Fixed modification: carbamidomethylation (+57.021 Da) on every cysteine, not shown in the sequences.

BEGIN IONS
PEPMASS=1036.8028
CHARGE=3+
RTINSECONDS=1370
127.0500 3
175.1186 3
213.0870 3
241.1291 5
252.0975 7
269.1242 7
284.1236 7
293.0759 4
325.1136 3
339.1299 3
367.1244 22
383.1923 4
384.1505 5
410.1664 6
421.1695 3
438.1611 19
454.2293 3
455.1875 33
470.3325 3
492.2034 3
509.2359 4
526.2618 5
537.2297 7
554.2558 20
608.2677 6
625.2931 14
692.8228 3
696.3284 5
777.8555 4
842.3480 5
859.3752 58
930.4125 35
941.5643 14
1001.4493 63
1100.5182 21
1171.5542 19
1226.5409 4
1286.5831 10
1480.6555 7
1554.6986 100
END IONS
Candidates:
1. (+43.01)-NYPNAGLIMNYCRNPDAVAAPYCYTR via the M+1 peak (prob. 90%)
Chemical formula: C134H199N39O41S3
Monoisotopic mass: 3106.3848 Da
Matched intensity: 43%
Cleavages seen: 7 of 25
Organism: Homo sapiens
Precursor neutral mass: 3107.387 Da (M+1 peak)
Peak assignments: 175.1186 y1, 213.0870 internal PD, 284.1236 internal PDA, 383.1923 internal PDAV, 454.2293 internal PDAVA, 842.3480 y6-NH3, 859.3752 y6, 930.4125 y7, 1001.4493 y8, 1100.5182 y9, 1171.5542 y10, 1286.5831 y11, 1480.6555 y13-NH3

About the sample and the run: Sampled organism(s): Homo sapiens. HDL isolated from plasma, digested; peptides separated by strong cation exchange in salt steps (2–500 mM) followed by reversed-phase LC-MS/MS on a Q Exactive. Recorded for this sample: material: high density lipoprotein (HDL) particles; clinical group: healthy control; fraction: SCX salt step 10 mM; method: 2D SCX/RP LC-MS/MS, Q Exactive. Fragment ions were generated by HCD.